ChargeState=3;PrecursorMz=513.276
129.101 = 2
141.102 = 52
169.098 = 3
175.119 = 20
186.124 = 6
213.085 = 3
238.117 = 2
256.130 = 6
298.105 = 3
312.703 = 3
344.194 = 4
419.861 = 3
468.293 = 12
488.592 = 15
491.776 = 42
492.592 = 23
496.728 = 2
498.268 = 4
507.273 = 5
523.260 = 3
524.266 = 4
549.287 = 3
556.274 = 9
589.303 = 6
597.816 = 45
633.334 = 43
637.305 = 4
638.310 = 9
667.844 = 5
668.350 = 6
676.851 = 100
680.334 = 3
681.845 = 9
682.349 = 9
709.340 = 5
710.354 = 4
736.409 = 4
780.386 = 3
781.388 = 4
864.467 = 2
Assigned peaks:
AP-CO internal 141.102
AP internal 169.098
y1 175.119
y3 2+ 186.124
PD internal 213.085
b2-NH3 256.130
y5 2+ 312.703
b3 344.194
y4 468.293
y8 2+ 491.776
precursor-H2O 3+ 507.273
y9 2+ 549.287
b5 556.274
y10-NH3 2+ 589.303
y10 2+ 597.816
y11 2+ 633.334
y12-H2O 2+ 667.844
y12-H2O 2+ M+1 668.350
y12 2+ 676.851
b12 2+ 682.349
y6-NH3 736.409
y7-NH3 864.467
Possible sequences:
* K(cam)SAPDTQERPPVR 80%
* (cam)-KSAPDTQERPPVR 10%
Source protein: Cyclic GMP-AMP synthase (CGAS, Q8N884) | Position in protein: 63-75 | Observed mass: 1536.806 Da

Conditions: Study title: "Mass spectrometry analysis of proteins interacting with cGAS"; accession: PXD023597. The sample was sourced from Homo sapiens. The sample: strain: HEK293A; material: cell lysate immunoprecipitate; extract: S-protein agarose pull-down, SDS-PAGE gel slices, trypsin digest. Proteins were cut into peptides with trypsin. How were the spectra acquired? On LTQ Orbitrap Elite, using HCD.